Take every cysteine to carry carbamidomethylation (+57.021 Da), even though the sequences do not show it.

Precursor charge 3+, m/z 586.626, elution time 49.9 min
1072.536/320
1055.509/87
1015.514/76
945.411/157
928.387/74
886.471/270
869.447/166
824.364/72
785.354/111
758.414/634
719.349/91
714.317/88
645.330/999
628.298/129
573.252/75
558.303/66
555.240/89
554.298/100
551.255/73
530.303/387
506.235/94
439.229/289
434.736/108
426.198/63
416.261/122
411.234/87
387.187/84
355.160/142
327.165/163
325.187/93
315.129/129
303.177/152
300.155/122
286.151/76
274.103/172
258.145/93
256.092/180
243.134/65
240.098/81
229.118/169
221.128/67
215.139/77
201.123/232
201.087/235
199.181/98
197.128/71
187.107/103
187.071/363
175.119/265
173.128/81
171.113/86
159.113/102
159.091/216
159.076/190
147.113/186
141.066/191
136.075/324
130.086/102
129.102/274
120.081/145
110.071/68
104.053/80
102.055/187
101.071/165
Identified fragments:
y1: 175.12
y2: 303.18
y3: 416.26
y4: 530.30
y5: 645.33
y6: 758.41
y7: 886.47
y8: 1015.51
y9: 1072.54
b2: 187.07
b3: 274.10
b6: 573.25
y2-NH3: 286.15
y5-NH3: 628.30
y7-NH3: 869.45
y7-H2O(2+): 434.74
y9-NH3: 1055.51
b3-H2O: 256.09
b4-H2O: 355.16
b5-H2O: 426.20
b6-H2O: 555.24
a2: 159.08
internal SV-CO: 159.11
internal VA: 171.11
internal SV: 187.11
internal AE: 201.09
internal ID-CO: 201.12
internal EL-CO: 215.14
internal ID: 229.12
internal EL: 243.13
internal SVA: 258.15
internal VAE: 300.16
internal GEQ: 315.13
internal SVAE: 387.19
Q immonium: 101.07
E immonium: 102.06
Proposed peptide: ADSVAELGEQIDNLQR
Est. probability: 0.99
Modified residues: none
Calculated monoisotopic mass: 1756.8592 Da
Share of listed intensity explained: 66%
Backbone bonds with an ion: 12 of 15
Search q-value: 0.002
Observed mass: 1756.856 Da
Order taken from the database: A1-D2, V4-E6

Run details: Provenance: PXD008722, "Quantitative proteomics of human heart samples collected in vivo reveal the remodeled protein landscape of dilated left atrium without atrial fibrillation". The sample was prepared from Homo sapiens. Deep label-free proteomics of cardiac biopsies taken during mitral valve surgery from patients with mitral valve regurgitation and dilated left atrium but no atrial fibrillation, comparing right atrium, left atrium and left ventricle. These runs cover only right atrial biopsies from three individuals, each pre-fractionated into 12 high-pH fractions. Experimental condition: material: right atrium biopsy; clinical group: mitral valve regurgitation; fraction: 1. The enzyme used for digestion was trypsin. Setup: Q Exactive, HCD.